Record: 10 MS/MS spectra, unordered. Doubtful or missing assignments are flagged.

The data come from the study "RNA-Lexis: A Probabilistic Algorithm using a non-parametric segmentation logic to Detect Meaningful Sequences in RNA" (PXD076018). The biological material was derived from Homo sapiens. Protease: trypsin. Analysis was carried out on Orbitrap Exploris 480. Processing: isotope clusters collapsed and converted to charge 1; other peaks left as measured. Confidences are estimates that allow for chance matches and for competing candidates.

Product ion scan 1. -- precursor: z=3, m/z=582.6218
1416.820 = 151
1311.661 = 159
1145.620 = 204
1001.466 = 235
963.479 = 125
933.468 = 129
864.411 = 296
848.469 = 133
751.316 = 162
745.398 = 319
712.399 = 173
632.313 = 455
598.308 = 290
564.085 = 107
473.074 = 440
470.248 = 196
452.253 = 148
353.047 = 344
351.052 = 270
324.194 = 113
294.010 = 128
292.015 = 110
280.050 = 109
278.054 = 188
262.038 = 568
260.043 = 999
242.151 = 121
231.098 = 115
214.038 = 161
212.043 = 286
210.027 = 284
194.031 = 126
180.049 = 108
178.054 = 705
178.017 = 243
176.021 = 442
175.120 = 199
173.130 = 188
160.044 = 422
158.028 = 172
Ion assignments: [(175.120, "y1"), (470.248, "y4-H2O"), (632.313, "y6"), (745.398, "y7"), (751.316, "b7"), (864.411, "b8"), (1001.466, "b9"), (1311.661, "y12")]
Rank 1: LN(-nh3)SHMNALHLGSQANR (doubtful, 30%) or LNSHMN(-nh3)ALHLGSQANR (doubtful, 5%)
The peaks do not settle the modification site.

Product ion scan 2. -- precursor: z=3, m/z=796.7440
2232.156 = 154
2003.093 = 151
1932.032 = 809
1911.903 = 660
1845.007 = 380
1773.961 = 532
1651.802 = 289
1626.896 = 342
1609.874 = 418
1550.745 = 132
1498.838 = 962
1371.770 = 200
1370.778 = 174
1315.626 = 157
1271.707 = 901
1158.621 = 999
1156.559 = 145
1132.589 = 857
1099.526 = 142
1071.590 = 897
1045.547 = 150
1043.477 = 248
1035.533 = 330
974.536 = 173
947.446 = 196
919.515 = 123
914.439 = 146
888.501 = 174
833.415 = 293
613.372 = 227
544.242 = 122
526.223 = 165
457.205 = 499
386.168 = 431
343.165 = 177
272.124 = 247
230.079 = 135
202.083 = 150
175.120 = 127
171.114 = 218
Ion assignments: [(171.114, "int AV"), (202.083, "int DN-CO"), (230.079, "int DN"), (272.124, "b2"), (386.168, "b3"), (457.205, "b4"), (526.223, "b5-H2O"), (544.242, "b5"), (974.536, "y8"), (1071.590, "y9"), (1099.526, "b11-H2O"), (1158.621, "y10"), (1271.707, "y11"), (1370.778, "y12"), (1371.770, "y12 13C"), (1498.838, "y14"), (1609.874, "y15-NH3"), (1626.896, "y15"), (1773.961, "y16"), (1845.007, "y17"), (1932.032, "y18"), (2232.156, "y21")]
Rank 1: (carb)-LDNASAFQGAVISPHYDSLLVK (fairly confident, 85%)
Elemental formula: C107H166N28O34; Calculated monoisotopic mass: 2387.2121 Da; Intensity explained: 66%; Cleavages seen: 13 of 21; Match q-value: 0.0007

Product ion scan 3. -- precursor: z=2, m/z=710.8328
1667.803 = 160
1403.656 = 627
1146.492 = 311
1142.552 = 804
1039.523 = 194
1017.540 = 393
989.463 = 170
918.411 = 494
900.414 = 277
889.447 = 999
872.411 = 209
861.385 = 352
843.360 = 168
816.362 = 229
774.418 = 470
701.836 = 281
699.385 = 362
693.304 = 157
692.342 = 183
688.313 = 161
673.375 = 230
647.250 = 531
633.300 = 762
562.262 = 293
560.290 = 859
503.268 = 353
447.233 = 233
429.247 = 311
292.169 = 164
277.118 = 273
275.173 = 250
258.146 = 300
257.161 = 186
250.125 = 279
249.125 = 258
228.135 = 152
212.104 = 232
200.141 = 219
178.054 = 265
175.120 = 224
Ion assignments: [(257.161, "y2-H2O"), (258.146, "y2-NH3"), (275.173, "y2"), (292.169, "int YK"), (503.268, "y4"), (560.290, "y5"), (647.250, "b5"), (673.375, "y6"), (701.836, "parent-H2O++"), (774.418, "y7"), (843.360, "b7-H2O"), (861.385, "b7"), (872.411, "y8-NH3"), (889.447, "y8"), (918.411, "b8"), (1017.540, "y9"), (1146.492, "b10")]
Rank 1: C(pyrocam)PYKDTLGPMQK (leaning, 70%)

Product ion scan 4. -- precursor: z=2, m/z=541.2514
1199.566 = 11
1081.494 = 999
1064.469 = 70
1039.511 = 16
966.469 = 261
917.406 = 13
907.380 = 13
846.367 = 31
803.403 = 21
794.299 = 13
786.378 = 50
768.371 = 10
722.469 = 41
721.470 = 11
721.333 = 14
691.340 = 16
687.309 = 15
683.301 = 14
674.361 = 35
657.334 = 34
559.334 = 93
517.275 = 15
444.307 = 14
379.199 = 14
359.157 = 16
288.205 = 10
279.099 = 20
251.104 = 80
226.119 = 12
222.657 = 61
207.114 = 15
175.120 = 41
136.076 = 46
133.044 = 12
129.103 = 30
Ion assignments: [(136.076, "immonium Y"), (175.120, "y1"), (251.104, "a2"), (279.099, "b2"), (288.205, "y2"), (444.307, "y3"), (559.334, "y4"), (657.334, "y5-NH3"), (674.361, "y5"), (786.378, "y6-NH3"), (794.299, "b6"), (803.403, "y6"), (907.380, "b7"), (966.469, "y7"), (1081.494, "parent")]
Rank 1: DYEDDRLR (confident, 99%)
Elemental formula: C44H68N14O18; Calculated monoisotopic mass: 1080.4836 Da; Intensity explained: 80%; Cleavages seen: 7 of 7; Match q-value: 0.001; Termini: one end was not made by the enzyme

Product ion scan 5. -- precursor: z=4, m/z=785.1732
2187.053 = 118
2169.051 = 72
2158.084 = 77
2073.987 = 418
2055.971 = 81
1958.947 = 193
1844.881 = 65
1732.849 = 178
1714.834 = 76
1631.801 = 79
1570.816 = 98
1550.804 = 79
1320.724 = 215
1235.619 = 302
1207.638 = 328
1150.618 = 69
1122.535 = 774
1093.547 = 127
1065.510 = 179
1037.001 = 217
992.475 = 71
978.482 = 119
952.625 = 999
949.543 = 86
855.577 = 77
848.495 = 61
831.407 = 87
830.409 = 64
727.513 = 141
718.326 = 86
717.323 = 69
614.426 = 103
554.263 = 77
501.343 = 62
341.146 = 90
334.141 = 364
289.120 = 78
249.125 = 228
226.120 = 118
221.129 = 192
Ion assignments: [(341.146, "int PEN"), (501.343, "y4"), (614.426, "y5"), (727.513, "y6"), (855.577, "y7"), (952.625, "y8"), (992.475, "b8"), (1037.001, "b17++"), (1093.547, "b18++"), (1631.801, "b13"), (1714.834, "b14-H2O"), (1732.849, "b14"), (1958.947, "b16"), (2055.971, "b17-NH3"), (2169.051, "b18-NH3")]
Rank 1: DLDELSRYPEDK(cam)ITPENLPQILLQLK (doubtful, 25%) or DLDELSRYPE(cam)DKITPENLPQILLQLK (doubtful, 5%) or DLDELSRYPED(cam)KITPENLPQILLQLK (doubtful, 5%)
The peaks do not settle the modification site.

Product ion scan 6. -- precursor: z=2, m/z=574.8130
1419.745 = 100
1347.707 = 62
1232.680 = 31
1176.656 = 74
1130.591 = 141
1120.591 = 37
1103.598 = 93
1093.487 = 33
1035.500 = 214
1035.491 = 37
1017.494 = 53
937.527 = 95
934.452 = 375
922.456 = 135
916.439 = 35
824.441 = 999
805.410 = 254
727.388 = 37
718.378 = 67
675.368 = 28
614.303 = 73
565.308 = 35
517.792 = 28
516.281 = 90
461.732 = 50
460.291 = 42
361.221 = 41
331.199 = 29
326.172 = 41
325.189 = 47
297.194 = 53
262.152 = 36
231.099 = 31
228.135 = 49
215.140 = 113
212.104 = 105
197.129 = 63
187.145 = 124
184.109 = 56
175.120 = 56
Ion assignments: [(175.120, "y1"), (184.109, "a2"), (212.104, "b2"), (297.194, "a3"), (325.189, "b3"), (517.792, "y9++"), (614.303, "y5"), (727.388, "y6"), (824.441, "y7"), (937.527, "y8")]
Rank 1: (cam)-GPLPLSSQHR (fairly confident, 85%)
Elemental formula: C49H81N17O15; Calculated monoisotopic mass: 1147.6098 Da; Intensity explained: 38%; Cleavages seen: 6 of 9; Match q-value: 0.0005

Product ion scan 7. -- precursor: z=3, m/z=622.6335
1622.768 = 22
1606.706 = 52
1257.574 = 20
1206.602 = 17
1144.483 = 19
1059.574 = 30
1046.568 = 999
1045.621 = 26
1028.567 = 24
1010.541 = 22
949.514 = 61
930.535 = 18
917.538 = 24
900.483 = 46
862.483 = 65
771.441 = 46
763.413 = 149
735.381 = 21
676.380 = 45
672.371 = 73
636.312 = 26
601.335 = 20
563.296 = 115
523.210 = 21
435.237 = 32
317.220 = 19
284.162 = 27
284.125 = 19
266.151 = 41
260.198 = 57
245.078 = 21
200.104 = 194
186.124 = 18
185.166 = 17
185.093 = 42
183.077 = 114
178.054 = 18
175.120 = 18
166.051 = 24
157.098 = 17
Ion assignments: [(260.198, "y2"), (284.125, "b2-NH3"), (523.210, "b8++"), (1144.483, "b9"), (1257.574, "b10"), (1606.706, "b13")]
Rank 1: (cam)-DKFNEC(cam)GHVLYADIK (doubtful, 15%) or DK(cam)FNEC(cam)GHVLYADIK (doubtful, 15%) or DKFNEC(cam)GH(cam)VLYADIK (doubtful, 5%)
The peaks do not settle the modification site.

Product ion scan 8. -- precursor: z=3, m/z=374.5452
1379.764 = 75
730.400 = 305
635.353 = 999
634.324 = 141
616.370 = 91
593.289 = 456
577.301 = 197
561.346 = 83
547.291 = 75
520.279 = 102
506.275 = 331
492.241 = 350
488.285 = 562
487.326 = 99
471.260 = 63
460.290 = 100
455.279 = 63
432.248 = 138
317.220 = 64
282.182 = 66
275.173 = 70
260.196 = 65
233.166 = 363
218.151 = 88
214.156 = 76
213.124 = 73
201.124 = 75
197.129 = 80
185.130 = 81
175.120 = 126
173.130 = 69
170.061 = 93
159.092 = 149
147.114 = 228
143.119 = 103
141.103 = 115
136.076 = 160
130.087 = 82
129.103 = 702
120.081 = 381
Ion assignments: [(129.103, "y1-H2O"), (130.087, "y1-NH3"), (136.076, "immonium Y"), (141.103, "b2-H2O++"), (147.114, "y1"), (201.124, "y2-NH3"), (218.151, "y2"), (282.182, "b2-NH3"), (317.220, "y3"), (432.248, "y4"), (577.301, "b4")]
Rank 1: K(cam)LYDIDVAK (doubtful, 35%) or (cam)-KLYDIDVAK (doubtful, 30%)
The peaks do not settle the modification site.

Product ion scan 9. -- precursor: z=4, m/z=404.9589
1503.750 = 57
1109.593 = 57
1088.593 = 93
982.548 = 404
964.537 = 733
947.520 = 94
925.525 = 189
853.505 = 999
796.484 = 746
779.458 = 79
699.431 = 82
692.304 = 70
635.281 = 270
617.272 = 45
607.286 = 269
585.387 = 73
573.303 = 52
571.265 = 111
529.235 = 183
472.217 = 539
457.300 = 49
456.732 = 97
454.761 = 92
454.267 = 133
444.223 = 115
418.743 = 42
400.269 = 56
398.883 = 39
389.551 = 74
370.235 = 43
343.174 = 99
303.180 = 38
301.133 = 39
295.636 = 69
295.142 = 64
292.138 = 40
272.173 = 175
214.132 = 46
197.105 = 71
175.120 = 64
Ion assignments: [(175.120, "y1"), (197.105, "b2-NH3"), (214.132, "b2"), (272.173, "y2"), (343.174, "b3"), (400.269, "y3"), (418.743, "y7-NH3++"), (444.223, "a4"), (472.217, "b4"), (585.387, "y4"), (607.286, "a5"), (617.272, "b5-H2O"), (635.281, "b5"), (699.431, "y5"), (779.458, "y6-NH3"), (796.484, "y6"), (853.505, "y7"), (964.537, "y8-H2O"), (982.548, "y8")]
Rank 1: GREEYEGPNK(cam)KPR (tentative, 60%) or GREEYEGPNKK(cam)PR (doubtful, 10%)
The peaks do not settle the modification site.

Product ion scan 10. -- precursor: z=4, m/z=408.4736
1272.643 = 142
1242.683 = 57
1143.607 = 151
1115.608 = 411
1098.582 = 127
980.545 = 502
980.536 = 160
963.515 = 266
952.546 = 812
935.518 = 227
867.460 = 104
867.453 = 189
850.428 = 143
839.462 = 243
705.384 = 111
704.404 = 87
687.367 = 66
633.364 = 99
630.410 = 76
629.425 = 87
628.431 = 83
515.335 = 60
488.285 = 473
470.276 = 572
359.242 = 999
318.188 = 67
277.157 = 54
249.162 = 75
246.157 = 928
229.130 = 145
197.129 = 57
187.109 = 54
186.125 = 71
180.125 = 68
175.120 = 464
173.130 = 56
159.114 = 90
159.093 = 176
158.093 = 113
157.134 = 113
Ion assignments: [(158.093, "y1-NH3"), (159.093, "immonium W"), (175.120, "y1"), (180.125, "y3++"), (186.125, "b1"), (229.130, "y2-NH3"), (246.157, "y2"), (249.162, "int YL-CO"), (277.157, "int YL"), (359.242, "y3"), (470.276, "y4-H2O"), (488.285, "y4"), (687.367, "b5-NH3"), (839.462, "a6"), (850.428, "b6-NH3"), (867.453, "b6"), (952.546, "a7"), (963.515, "b7-NH3"), (980.536, "b7"), (1115.608, "a8"), (1143.607, "b8"), (1272.643, "b9")]
Rank 1: (cam)-KFWGKYLYEIAR (leaning, 65%) or K(cam)FWGKYLYEIAR (doubtful, 10%)
The peaks do not settle the modification site.